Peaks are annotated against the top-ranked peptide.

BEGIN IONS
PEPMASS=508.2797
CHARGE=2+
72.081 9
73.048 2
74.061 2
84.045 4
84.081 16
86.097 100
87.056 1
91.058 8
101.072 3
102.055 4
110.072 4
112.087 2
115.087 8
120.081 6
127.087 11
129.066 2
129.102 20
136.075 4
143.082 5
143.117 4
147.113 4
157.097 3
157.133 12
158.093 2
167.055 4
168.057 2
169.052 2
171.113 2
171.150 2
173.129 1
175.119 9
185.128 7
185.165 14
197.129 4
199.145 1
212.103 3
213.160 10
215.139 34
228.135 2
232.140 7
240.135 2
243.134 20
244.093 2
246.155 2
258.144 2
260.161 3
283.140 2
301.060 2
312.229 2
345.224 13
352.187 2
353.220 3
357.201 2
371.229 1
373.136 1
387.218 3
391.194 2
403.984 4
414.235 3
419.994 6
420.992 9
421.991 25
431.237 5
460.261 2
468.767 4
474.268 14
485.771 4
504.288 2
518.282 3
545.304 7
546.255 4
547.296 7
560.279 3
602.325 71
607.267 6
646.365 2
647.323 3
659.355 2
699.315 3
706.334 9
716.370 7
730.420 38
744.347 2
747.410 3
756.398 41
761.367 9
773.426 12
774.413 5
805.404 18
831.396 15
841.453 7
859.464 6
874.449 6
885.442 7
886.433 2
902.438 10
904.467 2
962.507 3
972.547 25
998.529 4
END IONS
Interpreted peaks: y1+ +R 175.119; y2+ +G 232.140; y3+ +L 345.224; y4+ +E 474.268; y5+ +A 545.304; y6+ +G 602.325; y7+ +K[Carbamyl] 773.426; y7++ 387.218; b2+ +LE 243.134; b3+ +K[Carbamyl] 414.235; y1-NH3+ 158.093; y7-NH3+ 756.398; y8-NH3+ 885.442; a2+ 215.139; int(GA-CO) 101.072; int(GA) 129.066; int(LG-CO) 143.117; int(LG) 171.113; E-H2O immonium 84.045; L/I immonium 86.097; E immonium 102.055; R-NH3 immonium 112.087
Suggested sequence: LEK[Carbamyl]GAELGR - 0.90
Elemental formula: C42H74N14O15
Monoisotopic mass: 1014.5458 Da
Error: -0.9 ppm
Share of listed intensity explained: 44%
Bonds covered: 7 of 8
Species: Pseudomonas aeruginosa

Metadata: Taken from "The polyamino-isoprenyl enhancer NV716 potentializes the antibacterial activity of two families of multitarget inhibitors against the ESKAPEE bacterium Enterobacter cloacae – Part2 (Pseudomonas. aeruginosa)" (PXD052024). The analysed material came from Pseudomonas aeruginosa BWHPSA046. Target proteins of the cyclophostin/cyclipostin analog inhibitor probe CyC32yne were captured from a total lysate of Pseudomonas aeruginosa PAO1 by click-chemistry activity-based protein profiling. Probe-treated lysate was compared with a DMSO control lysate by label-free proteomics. Sample details: strain: PAO1; material: total cell lysate; extract: streptavidin enrichment of desthiobiotin-clicked proteins. The proteins were cleaved with trypsin. Instrument = Q Exactive Plus. The peak lists were processed by MaxQuant, which moves fragments of known charge to their 1+ m/z.